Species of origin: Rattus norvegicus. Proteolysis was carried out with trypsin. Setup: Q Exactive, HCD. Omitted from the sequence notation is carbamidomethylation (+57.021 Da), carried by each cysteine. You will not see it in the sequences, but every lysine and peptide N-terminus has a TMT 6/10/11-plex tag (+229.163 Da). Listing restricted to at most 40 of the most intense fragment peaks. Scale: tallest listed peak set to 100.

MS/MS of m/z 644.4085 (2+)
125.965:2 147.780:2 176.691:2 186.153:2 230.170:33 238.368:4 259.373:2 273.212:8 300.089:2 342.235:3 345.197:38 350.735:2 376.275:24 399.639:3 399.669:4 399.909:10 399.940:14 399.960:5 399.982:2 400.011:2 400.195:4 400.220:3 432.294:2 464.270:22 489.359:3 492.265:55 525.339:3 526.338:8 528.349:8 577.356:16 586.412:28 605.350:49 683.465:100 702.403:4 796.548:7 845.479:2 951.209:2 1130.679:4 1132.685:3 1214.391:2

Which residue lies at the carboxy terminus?
That is lysine (K).

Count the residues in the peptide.
The peptide is 7 residues long.

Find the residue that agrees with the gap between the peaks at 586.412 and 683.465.
Observed difference: 97.053. Matching residue: proline (P). Residue mass: 97.053.

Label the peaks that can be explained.
  376.275 y1 +K
  489.359 y2 +L
  586.412 y3 +P
  683.465 y4 +P
  342.235 y4²⁺
  796.548 y5 +L
  345.197 b1 +D
  492.265 b2 +F
  605.350 b3 +L
  702.403 b4 +P
  464.270 a2
  577.356 a3
  230.170 whole tag

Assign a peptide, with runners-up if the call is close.
DFLPPLK
P(correct): 99%

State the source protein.
Zinc finger protein 26 (Zfp26, A0A0G2K2I4), residues 244 to 250 (shared; other genes: 1).